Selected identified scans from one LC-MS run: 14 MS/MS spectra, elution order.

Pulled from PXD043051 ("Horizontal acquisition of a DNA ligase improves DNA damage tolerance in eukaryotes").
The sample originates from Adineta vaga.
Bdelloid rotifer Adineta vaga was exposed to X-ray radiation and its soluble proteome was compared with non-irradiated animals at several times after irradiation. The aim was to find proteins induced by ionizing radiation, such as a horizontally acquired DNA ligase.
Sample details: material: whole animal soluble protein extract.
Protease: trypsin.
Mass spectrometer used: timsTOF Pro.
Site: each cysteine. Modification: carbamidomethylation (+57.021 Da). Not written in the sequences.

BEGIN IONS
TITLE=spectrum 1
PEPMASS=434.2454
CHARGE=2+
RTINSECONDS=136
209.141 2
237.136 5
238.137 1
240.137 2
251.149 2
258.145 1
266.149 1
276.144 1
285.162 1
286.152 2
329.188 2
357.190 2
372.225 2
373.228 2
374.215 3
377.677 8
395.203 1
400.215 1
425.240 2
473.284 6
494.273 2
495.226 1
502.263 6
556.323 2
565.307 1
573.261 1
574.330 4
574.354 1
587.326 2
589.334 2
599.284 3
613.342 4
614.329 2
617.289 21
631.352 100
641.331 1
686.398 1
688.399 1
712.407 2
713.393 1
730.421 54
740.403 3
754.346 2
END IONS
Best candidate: HVGTVAAGR (high)
Explained intensity: 75% | Cleavages seen: 6 of 8 | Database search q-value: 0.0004 | Order not fixed by the main ion series: A7-R9
Assigned peaks: 209.141 -> a2, 237.136 -> b2, 240.137 -> internal VGT-H2O, 258.145 -> internal VGT, 276.144 -> b3-H2O, 286.152 -> y3-NH3, 357.190 -> y4-NH3, 374.215 -> y4, 395.203 -> b4, 425.240 -> p-H2O(2+), 473.284 -> y5, 494.273 -> b5, 556.323 -> y6-H2O, 565.307 -> b6, 574.330 -> y6, 613.342 -> y7-H2O, 614.329 -> y7-NH3, 631.352 -> y7, 712.407 -> y8-H2O, 713.393 -> y8-NH3, 730.421 -> y8

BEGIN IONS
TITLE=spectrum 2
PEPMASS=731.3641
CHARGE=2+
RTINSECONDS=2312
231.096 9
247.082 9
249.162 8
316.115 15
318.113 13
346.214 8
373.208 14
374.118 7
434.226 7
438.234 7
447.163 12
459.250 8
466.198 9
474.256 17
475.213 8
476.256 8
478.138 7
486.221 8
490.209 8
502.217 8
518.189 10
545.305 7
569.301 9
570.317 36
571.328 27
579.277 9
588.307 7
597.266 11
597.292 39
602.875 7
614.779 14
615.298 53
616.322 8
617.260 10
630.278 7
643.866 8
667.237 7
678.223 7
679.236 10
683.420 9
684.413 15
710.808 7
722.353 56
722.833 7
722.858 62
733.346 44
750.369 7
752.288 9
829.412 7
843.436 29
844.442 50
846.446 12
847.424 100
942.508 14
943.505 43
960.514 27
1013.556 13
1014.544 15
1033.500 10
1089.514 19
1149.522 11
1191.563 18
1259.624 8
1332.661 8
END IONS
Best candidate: EEDKLPFETPEK (high)
Explained intensity: 47% | Cleavages seen: 7 of 11 | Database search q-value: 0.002 | Order not fixed by the main ion series: E2-D3, F7-E8, P10-K12
Assigned peaks: 231.096 -> a2, 373.208 -> y3, 374.118 -> b3, 474.256 -> y4, 486.221 -> b8-NH3(2+), 502.217 -> b4, 597.292 -> b5-H2O, 615.298 -> b5, 722.353 -> p-H2O(2+), 722.858 -> p-NH3(2+), 733.346 -> y6-NH3, 750.369 -> y6, 829.412 -> y7-H2O, 847.424 -> y7, 942.508 -> y8-H2O, 960.514 -> y8, 1089.514 -> b9, 1332.661 -> y11

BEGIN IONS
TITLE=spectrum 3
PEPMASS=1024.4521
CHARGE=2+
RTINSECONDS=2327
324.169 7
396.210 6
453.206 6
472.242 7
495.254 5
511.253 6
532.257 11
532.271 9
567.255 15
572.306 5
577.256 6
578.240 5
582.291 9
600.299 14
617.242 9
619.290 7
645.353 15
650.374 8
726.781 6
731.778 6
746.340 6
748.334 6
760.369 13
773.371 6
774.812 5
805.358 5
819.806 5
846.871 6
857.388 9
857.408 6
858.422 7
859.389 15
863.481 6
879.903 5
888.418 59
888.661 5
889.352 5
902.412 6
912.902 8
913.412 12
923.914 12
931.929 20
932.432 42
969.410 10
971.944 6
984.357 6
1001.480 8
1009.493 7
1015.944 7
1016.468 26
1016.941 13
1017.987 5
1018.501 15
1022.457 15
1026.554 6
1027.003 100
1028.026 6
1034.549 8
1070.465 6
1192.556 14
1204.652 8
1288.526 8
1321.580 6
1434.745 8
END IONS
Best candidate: SHVAHLDSMTCIENYDR (fairly high)
Explained intensity: 14% | Cleavages seen: 8 of 16 | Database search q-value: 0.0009 | Order not fixed by the main ion series: S1-V3, A4-H5, S8-M9, C11-E13, Y15-R17
Assigned peaks: 324.169 -> b3, 453.206 -> y3, 532.257 -> b5, 567.255 -> y4, 645.353 -> b6, 760.369 -> b7, 969.410 -> y7, 971.944 -> y16-H2O(2+), 1015.944 -> p-NH3(2+), 1070.465 -> y8, 1288.526 -> y10

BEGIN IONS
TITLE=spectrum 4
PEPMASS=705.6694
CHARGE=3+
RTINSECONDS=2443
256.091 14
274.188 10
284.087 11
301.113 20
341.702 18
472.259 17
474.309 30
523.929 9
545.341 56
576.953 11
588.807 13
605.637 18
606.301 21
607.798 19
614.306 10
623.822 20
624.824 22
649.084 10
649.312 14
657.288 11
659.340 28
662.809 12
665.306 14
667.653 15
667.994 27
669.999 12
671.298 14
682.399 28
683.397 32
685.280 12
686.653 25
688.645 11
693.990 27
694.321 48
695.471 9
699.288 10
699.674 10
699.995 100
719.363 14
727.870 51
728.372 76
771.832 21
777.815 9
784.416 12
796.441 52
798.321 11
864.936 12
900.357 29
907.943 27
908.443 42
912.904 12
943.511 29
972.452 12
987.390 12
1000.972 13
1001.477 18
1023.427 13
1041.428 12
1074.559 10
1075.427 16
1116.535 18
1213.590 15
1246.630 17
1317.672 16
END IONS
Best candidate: NGESCLHAATMFNHASIVR (high)
Explained intensity: 56% | Cleavages seen: 12 of 18 | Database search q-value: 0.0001 | Order not fixed by the main ion series: G2-E3, S4-C5, A9-T10, A15-I17, V18-R19
Assigned peaks: 274.188 -> y2, 284.087 -> b3-NH3, 301.113 -> b3, 341.702 -> y6(2+), 472.259 -> y8(2+), 545.341 -> y5, 623.822 -> y11(2+), 659.340 -> y12(2+), 667.653 -> y18(3+), 667.994 -> y18(3+) 13C, 682.399 -> y6, 699.995 -> p-NH3(3+), 719.363 -> y13-NH3(2+), 727.870 -> y13(2+), 728.372 -> y13(2+) 13C, 784.416 -> y14(2+), 796.441 -> y7, 798.321 -> b7, 907.943 -> y16(2+), 908.443 -> y16(2+) 13C, 943.511 -> y8, 1000.972 -> y18(2+), 1001.477 -> y18(2+) 13C, 1023.427 -> b10-H2O, 1074.559 -> y9, 1246.630 -> y11, 1317.672 -> y12

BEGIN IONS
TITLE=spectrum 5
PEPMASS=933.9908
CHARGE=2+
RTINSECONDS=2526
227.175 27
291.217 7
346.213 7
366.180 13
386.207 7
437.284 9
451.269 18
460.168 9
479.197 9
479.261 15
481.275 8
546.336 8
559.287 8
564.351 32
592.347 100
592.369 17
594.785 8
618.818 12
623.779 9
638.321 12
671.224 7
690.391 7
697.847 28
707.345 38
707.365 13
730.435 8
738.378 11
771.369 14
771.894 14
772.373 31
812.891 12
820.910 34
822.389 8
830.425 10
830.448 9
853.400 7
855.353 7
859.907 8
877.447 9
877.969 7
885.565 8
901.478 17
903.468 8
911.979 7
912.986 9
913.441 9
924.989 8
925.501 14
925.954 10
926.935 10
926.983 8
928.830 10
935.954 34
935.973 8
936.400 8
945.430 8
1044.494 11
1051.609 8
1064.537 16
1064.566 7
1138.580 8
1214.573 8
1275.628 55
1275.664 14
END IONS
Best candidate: ILVEHPNYATNIETPR (high)
Explained intensity: 44% | Cleavages seen: 8 of 15 | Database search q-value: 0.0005 | Order not fixed by the main ion series: E4-H5, P6-N7, N11-R16
Assigned peaks: 227.175 -> b2, 366.180 -> internal VEH, 437.284 -> b4-H2O, 479.261 -> internal LVEH, 564.351 -> a5, 592.347 -> b5, 638.321 -> y11(2+), 697.847 -> y12-H2O(2+), 771.369 -> y13(2+), 820.910 -> y14(2+), 830.425 -> y7, 877.447 -> y15(2+), 901.478 -> y8, 924.989 -> p-H2O(2+), 1064.537 -> y9, 1138.580 -> b10, 1275.628 -> y11

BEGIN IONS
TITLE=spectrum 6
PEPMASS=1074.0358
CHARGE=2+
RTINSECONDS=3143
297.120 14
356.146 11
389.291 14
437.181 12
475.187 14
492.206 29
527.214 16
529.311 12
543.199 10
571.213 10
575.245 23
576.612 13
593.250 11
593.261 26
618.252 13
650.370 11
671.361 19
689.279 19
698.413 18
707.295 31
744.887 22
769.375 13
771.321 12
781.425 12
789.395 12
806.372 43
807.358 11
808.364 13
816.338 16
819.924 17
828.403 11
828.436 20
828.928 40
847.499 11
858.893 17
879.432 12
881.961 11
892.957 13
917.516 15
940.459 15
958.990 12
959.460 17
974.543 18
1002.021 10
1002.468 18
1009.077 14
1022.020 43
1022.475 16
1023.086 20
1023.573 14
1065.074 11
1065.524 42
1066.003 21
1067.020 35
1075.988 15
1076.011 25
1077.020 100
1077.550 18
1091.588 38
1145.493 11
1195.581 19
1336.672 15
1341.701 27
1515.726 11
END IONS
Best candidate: TNFETNVSYSSAETIDKLK (fairly high)
Explained intensity: 31% | Cleavages seen: 7 of 18 | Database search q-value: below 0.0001 | Order not fixed by the main ion series: T1-F3, S8-Y9, A12-K19
Assigned peaks: 475.187 -> b4-NH3, 492.206 -> b4, 575.245 -> b5-H2O, 593.261 -> b5, 671.361 -> y12(2+), 689.279 -> b6-H2O, 707.295 -> b6, 806.372 -> b7, 819.924 -> y15-NH3(2+), 828.436 -> y15(2+), 892.957 -> y16(2+), 917.516 -> y8, 1065.524 -> p-NH3(2+), 1091.588 -> y10, 1341.701 -> y12

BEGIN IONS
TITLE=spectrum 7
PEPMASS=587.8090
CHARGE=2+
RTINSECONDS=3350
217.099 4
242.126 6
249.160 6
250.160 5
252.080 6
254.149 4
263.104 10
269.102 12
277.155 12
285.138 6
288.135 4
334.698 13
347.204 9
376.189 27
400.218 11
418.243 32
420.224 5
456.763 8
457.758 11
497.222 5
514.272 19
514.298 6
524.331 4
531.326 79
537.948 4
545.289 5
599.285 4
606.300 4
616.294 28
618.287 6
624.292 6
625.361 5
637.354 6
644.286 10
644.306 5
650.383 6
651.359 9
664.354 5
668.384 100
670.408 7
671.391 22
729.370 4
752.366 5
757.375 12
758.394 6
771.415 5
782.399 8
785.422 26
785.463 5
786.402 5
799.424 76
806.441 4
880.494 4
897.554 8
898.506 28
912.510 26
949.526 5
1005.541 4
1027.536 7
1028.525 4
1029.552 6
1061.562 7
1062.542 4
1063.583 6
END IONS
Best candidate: FDIMHLAATR (high)
Explained intensity: 62% | Cleavages seen: 7 of 9 | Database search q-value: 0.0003 | Order not fixed by the main ion series: A8-R10
Assigned peaks: 263.104 -> b2, 334.698 -> y6(2+), 347.204 -> y3, 376.189 -> b3, 400.218 -> y7(2+), 418.243 -> y4, 456.763 -> y8(2+), 497.222 -> internal DIMH, 514.272 -> y9(2+), 514.298 -> y5-NH3, 531.326 -> y5, 616.294 -> a5, 644.286 -> b5, 650.383 -> y6-H2O, 651.359 -> y6-NH3, 668.384 -> y6, 757.375 -> b6, 782.399 -> y7-NH3, 799.424 -> y7, 912.510 -> y8, 1027.536 -> y9

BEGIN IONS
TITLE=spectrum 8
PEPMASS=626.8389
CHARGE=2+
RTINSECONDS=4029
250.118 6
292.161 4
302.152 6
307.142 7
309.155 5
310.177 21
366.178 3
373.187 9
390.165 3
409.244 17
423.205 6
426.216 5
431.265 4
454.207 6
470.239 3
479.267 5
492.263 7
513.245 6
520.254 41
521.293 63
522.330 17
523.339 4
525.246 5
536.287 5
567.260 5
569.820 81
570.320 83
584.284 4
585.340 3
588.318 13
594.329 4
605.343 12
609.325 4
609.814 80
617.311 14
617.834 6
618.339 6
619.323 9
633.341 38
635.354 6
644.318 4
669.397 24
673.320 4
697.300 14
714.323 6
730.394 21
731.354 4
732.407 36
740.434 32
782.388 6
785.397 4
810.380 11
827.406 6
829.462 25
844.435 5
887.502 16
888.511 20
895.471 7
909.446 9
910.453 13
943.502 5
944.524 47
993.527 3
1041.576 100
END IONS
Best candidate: NPPGFAFIVYK (high)
Explained intensity: 66% | Cleavages seen: 9 of 10 | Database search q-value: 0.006 | Order not fixed by the main ion series: Y10-K11
Assigned peaks: 302.152 -> internal PGF, 309.155 -> b3, 310.177 -> y2, 366.178 -> b4, 373.187 -> internal PGFA, 409.244 -> y3, 423.205 -> internal GFAF, 431.265 -> internal AFIV, 470.239 -> internal PPGFA, 479.267 -> internal FAFI, 513.245 -> b5, 520.254 -> internal PGFAF, 521.293 -> y9(2+), 522.330 -> y4, 567.260 -> b6-NH3, 569.820 -> y10(2+), 570.320 -> y10(2+) 13C, 584.284 -> b6, 617.311 -> internal PPGFAF, 617.834 -> p-H2O(2+), 618.339 -> p-H2O(2+) 13C, 633.341 -> internal PGFAFI, 669.397 -> y5, 714.323 -> b7-NH3, 731.354 -> b7, 740.434 -> y6, 827.406 -> b8-NH3, 844.435 -> b8, 887.502 -> y7, 943.502 -> b9, 944.524 -> y8, 1041.576 -> y9

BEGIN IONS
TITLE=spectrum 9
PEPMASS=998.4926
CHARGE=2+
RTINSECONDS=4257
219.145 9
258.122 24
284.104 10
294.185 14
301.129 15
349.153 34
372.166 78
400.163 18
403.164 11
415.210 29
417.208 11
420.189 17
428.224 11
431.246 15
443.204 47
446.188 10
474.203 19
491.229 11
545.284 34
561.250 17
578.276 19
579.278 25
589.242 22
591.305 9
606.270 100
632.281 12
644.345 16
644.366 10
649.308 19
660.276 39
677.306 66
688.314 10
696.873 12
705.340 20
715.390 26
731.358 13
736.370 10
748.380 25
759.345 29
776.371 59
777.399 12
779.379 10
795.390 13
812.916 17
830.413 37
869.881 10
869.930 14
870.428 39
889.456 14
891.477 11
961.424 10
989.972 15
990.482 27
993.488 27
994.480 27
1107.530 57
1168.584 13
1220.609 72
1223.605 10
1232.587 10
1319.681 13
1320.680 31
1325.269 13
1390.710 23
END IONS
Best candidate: AWNAYAVLNYDAVNHFK (high)
Explained intensity: 70% | Cleavages seen: 14 of 16 | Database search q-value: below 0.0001 | Order not fixed by the main ion series: A1-W2, F16-K17
Assigned peaks: 258.122 -> b2, 294.185 -> y2, 301.129 -> internal WN, 349.153 -> internal NAY, 372.166 -> b3, 415.210 -> a4, 420.189 -> internal NAYA, 431.246 -> y3, 443.204 -> b4, 545.284 -> y4, 578.276 -> a5, 589.242 -> b5-NH3, 606.270 -> b5, 644.345 -> y5, 649.308 -> a6, 660.276 -> b6-NH3, 677.306 -> b6, 715.390 -> y6, 748.380 -> a7, 759.345 -> b7-NH3, 776.371 -> b7, 777.399 -> y13(2+), 812.916 -> y14(2+), 830.413 -> y7, 869.930 -> y15(2+), 889.456 -> b8, 989.972 -> p-NH3(2+), 990.482 -> p-NH3(2+) 13C, 993.488 -> y8, 1107.530 -> y9, 1220.609 -> y10, 1319.681 -> y11, 1390.710 -> y12

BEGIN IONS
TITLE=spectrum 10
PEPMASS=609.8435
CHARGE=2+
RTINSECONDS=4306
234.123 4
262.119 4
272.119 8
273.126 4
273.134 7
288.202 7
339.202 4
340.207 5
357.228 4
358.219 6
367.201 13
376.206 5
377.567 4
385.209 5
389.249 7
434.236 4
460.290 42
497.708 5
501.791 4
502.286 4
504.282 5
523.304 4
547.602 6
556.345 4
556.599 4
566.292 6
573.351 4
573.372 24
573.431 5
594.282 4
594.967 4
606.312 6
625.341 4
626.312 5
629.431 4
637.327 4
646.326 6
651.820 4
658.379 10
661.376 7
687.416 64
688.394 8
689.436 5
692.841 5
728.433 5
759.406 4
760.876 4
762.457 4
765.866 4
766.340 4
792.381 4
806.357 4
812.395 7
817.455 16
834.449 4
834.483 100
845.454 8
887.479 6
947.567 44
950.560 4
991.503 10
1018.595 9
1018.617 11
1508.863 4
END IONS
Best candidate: EAALFNLATLR (high)
Explained intensity: 60% | Cleavages seen: 8 of 10 | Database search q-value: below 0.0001 | Order not fixed by the main ion series: E1-A2, L10-R11
Assigned peaks: 234.123 -> internal FN-CO, 262.119 -> internal FN, 272.119 -> b3, 288.202 -> y2, 367.201 -> b4-H2O, 385.209 -> b4, 389.249 -> y3, 460.290 -> y4, 556.345 -> y5-NH3, 573.372 -> y5, 646.326 -> b6, 687.416 -> y6, 759.406 -> b7, 817.455 -> y7-NH3, 834.483 -> y7, 947.567 -> y8, 1018.595 -> y9

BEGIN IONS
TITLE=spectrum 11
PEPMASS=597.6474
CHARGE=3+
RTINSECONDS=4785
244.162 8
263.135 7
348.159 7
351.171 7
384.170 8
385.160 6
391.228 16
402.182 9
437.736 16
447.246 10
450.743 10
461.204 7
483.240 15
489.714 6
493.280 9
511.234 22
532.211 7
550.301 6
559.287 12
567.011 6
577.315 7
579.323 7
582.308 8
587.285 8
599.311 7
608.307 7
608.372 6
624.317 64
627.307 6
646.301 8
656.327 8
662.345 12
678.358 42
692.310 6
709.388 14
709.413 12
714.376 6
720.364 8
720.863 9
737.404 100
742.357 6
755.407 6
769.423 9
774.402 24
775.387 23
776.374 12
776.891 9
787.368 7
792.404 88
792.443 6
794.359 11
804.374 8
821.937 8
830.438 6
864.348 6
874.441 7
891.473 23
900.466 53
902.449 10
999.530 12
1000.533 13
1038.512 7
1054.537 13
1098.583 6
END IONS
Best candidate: MLEHLIYVNTWFPK (high)
Explained intensity: 64% | Cleavages seen: 11 of 13 | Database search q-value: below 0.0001 | Order not fixed by the main ion series: L2-E3, P13-K14
Assigned peaks: 244.162 -> y2, 391.228 -> y3, 450.743 -> b7(2+), 483.240 -> a4, 493.280 -> internal LEHL, 511.234 -> b4, 577.315 -> y4, 599.311 -> b10-NH3(2+), 624.317 -> b5, 678.358 -> y5, 709.388 -> y11(2+), 737.404 -> b6, 774.402 -> b12(2+), 775.387 -> y6-NH3, 792.404 -> y6, 821.937 -> y13-NH3(2+), 830.438 -> y13(2+), 874.441 -> y7-NH3, 891.473 -> y7, 900.466 -> b7, 999.530 -> b8, 1000.533 -> b8 13C, 1054.537 -> y8

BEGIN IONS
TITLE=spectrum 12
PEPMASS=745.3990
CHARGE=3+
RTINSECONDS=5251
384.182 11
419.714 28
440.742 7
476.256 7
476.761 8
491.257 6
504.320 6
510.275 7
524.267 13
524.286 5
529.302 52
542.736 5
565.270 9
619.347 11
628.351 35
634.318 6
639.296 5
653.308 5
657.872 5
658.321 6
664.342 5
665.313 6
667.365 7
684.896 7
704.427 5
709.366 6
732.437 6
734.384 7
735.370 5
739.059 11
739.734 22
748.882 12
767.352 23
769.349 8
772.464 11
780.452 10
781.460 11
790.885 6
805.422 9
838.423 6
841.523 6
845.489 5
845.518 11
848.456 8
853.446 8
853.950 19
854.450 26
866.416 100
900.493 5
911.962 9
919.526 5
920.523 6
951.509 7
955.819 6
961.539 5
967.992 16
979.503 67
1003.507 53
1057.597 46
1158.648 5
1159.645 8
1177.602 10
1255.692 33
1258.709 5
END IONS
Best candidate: MALAHENVLPTPDIDLLLMK (high)
Explained intensity: 56% | Cleavages seen: 10 of 19 | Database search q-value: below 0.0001 | Order not fixed by the main ion series: M1-H5, P12-D13, D15-L16, L17-K20
Assigned peaks: 384.182 -> b7(2+), 504.320 -> y4, 524.267 -> b5, 529.302 -> y9(2+), 619.347 -> y11-H2O(2+), 628.351 -> y11(2+), 639.296 -> internal PTPDID, 653.308 -> b6, 667.365 -> internal PDIDLL, 684.896 -> y12(2+), 732.437 -> y6, 739.734 -> p-NH3(3+), 767.352 -> b7, 838.423 -> a8, 845.518 -> y7, 866.416 -> b8, 951.509 -> y17-NH3(2+), 979.503 -> b9, 1057.597 -> y9, 1158.648 -> y10, 1159.645 -> y10 13C, 1177.602 -> b11, 1255.692 -> y11

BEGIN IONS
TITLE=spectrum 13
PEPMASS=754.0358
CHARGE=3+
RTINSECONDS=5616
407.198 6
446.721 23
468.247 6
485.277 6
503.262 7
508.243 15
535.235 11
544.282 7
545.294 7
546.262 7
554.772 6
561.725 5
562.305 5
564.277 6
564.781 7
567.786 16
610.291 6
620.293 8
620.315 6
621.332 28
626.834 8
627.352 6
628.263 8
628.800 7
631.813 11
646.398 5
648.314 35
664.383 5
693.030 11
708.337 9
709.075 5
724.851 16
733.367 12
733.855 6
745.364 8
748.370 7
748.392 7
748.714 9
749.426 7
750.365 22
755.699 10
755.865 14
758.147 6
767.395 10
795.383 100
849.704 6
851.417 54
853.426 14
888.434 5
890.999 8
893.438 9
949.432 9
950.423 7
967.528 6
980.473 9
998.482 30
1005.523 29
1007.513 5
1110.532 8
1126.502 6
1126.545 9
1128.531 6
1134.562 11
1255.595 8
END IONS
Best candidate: SYHFLFPIEQFIEESMDK (fairly high)
Explained intensity: 34% | Cleavages seen: 7 of 17 | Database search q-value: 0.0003 | From protein: General transcription factor IIH subunit (VCS650_LOCUS11278, A0A814C1X7) | Position in protein: 331-348 | Order not fixed by the main ion series: S1-F4, F11-K18
Assigned peaks: 446.721 -> b7(2+), 468.247 -> internal PIEQ, 503.262 -> b8(2+), 535.235 -> b4, 567.786 -> b9(2+), 620.315 -> a5, 631.813 -> b10(2+), 648.314 -> b5, 795.383 -> b6, 1005.523 -> b8, 1126.502 -> y9, 1134.562 -> b9

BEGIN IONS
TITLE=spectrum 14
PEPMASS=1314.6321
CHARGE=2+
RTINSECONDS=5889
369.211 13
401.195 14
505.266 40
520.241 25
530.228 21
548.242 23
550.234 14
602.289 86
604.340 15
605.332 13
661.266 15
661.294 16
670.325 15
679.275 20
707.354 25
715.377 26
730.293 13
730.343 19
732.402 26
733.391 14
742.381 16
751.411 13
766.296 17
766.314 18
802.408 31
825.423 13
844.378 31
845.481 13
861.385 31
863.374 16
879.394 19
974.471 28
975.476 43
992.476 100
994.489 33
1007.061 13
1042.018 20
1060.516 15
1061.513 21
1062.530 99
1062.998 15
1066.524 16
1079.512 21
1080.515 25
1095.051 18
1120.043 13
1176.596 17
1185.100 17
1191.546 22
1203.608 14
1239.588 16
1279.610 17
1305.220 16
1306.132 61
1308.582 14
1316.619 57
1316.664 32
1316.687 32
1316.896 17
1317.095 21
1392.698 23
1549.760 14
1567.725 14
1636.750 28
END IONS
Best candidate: EMSSIMSLISGTLSEPYSIYTYR (high)
Explained intensity: 45% | Cleavages seen: 11 of 22 | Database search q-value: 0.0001 | Order not fixed by the main ion series: E1-I5, G11-S14, P16-Y17, Y20-R23
Assigned peaks: 520.241 -> a5, 530.228 -> b5-H2O, 548.242 -> b5, 602.289 -> y4, 661.266 -> b6-H2O, 679.275 -> b6, 715.377 -> y5, 766.314 -> b7, 802.408 -> y6, 861.385 -> b8-H2O, 879.394 -> b8, 974.471 -> b9-H2O, 992.476 -> b9, 1061.513 -> b10-H2O, 1062.530 -> y8, 1079.512 -> b10, 1080.515 -> b10 13C, 1191.546 -> y9, 1306.132 -> p-NH3(2+), 1549.760 -> y13